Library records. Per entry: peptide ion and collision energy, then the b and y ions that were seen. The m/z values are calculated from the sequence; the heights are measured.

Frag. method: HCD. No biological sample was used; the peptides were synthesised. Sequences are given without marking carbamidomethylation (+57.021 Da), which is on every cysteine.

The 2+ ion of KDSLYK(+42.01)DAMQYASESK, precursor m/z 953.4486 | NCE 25
147.113 12 y1
234.145 73 y2
244.129 36 b2
331.161 10 b3
444.245 15 b4
450.219 56 y4
521.257 40 y5
607.309 19 b5
684.320 45 y6
777.414 43 b6
812.378 38 y7
892.441 36 b7
943.419 35 y8
963.478 15 b8
1014.456 74 y9
1094.519 36 b9
1129.483 100 y10
1222.577 19 b10
1299.589 72 y11
1385.641 40 b11
1456.678 20 b12
1462.652 50 y12
1662.768 32 y14
1672.752 39 b14

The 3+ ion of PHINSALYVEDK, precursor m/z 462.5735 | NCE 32
147.113 22 y1
231.627 6 b4++
235.119 54 b2
245.629 2 y4++
262.140 64 y2
275.143 14 b5++
310.661 3 b6++
327.161 8 y5++
348.203 16 b3
383.703 2 y6++
391.182 48 y3
462.246 23 b4
490.251 79 y4
549.278 54 b5
620.315 64 b6
653.314 100 y5
733.399 24 b7
766.398 40 y6
837.435 2 y7
896.462 3 b8

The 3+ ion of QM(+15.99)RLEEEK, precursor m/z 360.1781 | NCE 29
147.113 100 y1
216.605 1 b3++
276.155 59 y2
324.166 10 y5++
402.217 40 y6++
405.198 25 y3
432.202 3 b3
466.711 23 b7++
475.734 17 y7++
534.241 37 y4
647.325 9 y5

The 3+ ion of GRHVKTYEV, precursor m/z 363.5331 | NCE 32
118.086 70 y1
176.098 16 b3++
214.130 43 b2
289.680 22 b5++
340.204 28 b6++
351.189 77 b3
421.735 5 b7++
450.257 100 b4
578.352 40 b5
639.335 3 y5
679.400 13 b6

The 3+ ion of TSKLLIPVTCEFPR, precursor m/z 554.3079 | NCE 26
175.119 5 y1
272.172 12 y2
328.721 1 b6++
354.660 7 y5++
377.247 35 b7++
405.184 21 y6++
419.240 14 y3
426.781 3 b8++
430.266 2 b4
477.305 3 b9++
503.245 76 y8++
543.350 24 b5
548.283 39 y4
559.787 2 y9++
656.434 61 b6
708.313 41 y5
780.434 3 y13++
809.361 100 y6
852.555 14 b8
908.429 16 y7
953.603 2 b9
1005.482 24 y8